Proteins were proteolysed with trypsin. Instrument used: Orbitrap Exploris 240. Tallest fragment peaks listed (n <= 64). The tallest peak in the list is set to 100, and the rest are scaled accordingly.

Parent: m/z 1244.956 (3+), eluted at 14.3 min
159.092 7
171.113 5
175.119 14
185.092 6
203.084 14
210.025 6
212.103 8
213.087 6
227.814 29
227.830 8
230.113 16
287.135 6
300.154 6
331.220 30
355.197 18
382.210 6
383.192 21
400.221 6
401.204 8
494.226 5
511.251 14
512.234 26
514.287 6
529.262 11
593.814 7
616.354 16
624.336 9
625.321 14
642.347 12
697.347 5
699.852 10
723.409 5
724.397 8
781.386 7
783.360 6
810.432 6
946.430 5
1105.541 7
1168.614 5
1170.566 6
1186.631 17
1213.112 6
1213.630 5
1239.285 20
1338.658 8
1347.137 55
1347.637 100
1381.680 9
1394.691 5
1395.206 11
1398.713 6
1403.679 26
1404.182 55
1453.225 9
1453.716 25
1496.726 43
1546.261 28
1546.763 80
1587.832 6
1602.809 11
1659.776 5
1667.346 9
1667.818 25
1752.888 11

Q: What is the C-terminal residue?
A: Arginine (R).

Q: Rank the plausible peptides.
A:
#1 QTGLEIVSVLPAGEEWLYWYPDLEVGGDVADRR, probability 0.99

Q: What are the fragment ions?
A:
imm W: 159.092
internal GL: 171.113
y1: 175.119
b2-H2O: 212.103
b2-NH3: 213.087
b2: 230.113
b3: 287.135
internal GLE: 300.154
y2: 331.220
b4-H2O: 382.210
b4-NH3: 383.192
b4: 400.221
internal TGLE: 401.204
b5-H2O: 511.251
b5-NH3: 512.234
b5: 529.262
y11^2+: 593.814
y5: 616.354
b6-H2O: 624.336
b6-NH3: 625.321
b6: 642.347
y13^2+: 699.852
b7-H2O: 723.409
b7-NH3: 724.397
y14^2+: 781.386
b8-H2O: 810.432
y18^2+: 1105.541
y11-H2O: 1168.614
y11: 1186.631
precursor-NH3^3+: 1239.285
y23^2+: 1347.137
y23^2+ M+1: 1347.637
y13-NH3: 1381.680
y24-H2O^2+: 1394.691
y13: 1398.713
y24^2+: 1403.679
y24^2+ M+1: 1404.182
y25^2+: 1453.225
y25^2+ M+1: 1453.716
y26^2+: 1496.726
y27^2+: 1546.261
y27^2+ M+1: 1546.763
y28^2+: 1602.809
y29^2+: 1667.346